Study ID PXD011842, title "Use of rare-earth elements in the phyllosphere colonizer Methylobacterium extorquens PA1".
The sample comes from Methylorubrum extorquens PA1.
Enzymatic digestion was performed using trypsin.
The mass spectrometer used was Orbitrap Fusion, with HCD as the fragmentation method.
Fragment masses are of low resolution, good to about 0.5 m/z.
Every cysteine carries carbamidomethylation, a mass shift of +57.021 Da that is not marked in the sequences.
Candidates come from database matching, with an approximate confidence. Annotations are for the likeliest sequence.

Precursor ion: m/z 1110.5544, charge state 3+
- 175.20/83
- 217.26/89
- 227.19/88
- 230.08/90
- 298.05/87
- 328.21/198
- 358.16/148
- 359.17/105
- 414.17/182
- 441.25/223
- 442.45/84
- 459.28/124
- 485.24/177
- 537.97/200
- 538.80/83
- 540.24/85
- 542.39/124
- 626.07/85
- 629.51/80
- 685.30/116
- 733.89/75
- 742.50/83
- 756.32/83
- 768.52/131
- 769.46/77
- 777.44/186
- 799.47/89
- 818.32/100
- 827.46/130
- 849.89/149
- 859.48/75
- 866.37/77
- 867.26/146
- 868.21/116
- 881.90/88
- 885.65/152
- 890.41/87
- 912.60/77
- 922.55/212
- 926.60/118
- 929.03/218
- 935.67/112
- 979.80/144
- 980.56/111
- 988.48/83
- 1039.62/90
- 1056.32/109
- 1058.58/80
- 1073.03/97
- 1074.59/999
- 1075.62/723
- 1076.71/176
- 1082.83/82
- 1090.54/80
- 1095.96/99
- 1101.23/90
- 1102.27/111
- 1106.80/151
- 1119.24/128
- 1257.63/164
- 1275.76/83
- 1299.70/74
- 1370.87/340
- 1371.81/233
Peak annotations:
175.20 → y1 +R
414.17 → y4 +PAA
485.24 → y5 +A
777.44 → y7 +YE
890.41 → y8 +I
1074.59 → y10 +PS
537.97 → y10++
867.26 → y16++
1101.23 → y20++
230.08 → b2 +TQ
1257.63 → b11
629.51 → b11++
1370.87 → b12 +L
922.55 → y17-H2O++
1039.62 → b9-H2O
1119.24 → b20-H2O++
1075.62 → y10 iso1
1371.81 → b12 iso1
Call: TQETWAALRAELPETPMETVPSIYEAPAAR picked at isotope +1 0.80